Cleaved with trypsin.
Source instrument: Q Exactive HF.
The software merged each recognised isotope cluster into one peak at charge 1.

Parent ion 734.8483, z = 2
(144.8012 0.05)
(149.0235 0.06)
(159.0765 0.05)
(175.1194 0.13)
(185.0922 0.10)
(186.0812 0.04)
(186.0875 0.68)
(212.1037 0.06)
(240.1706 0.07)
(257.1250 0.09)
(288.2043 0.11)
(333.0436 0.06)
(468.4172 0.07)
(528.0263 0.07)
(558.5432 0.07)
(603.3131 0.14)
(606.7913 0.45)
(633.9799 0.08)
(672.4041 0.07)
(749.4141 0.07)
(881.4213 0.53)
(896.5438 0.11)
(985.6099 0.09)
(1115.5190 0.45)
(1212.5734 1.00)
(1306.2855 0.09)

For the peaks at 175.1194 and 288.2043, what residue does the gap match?
Delta = 113.0849; match: leucine or isoleucine (L/I) (residue mass 113.0841).

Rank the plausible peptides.
ANAPSFFMADELR
Certainty: confident

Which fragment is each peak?
y1 +R: 175.1194
y2 +L: 288.2043
y5 +ADE: 603.3131
y7 +FM: 881.4213
y9 +SF: 1115.5190
y10 +P: 1212.5734
y10(2+): 606.7913
b2 +AN: 186.0875
b3 +A: 257.1250
int PS: 185.0922

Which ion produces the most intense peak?
m/z 1212.5734 is assigned as y10, that is, the last 10 residues (PSFFMADELR), charge 1+.

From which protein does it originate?
PAN2-PAN3 deadenylation complex subunit Pan3 (Pan3, Q640Q5), residues 438 to 450.

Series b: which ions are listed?
b2 and b3.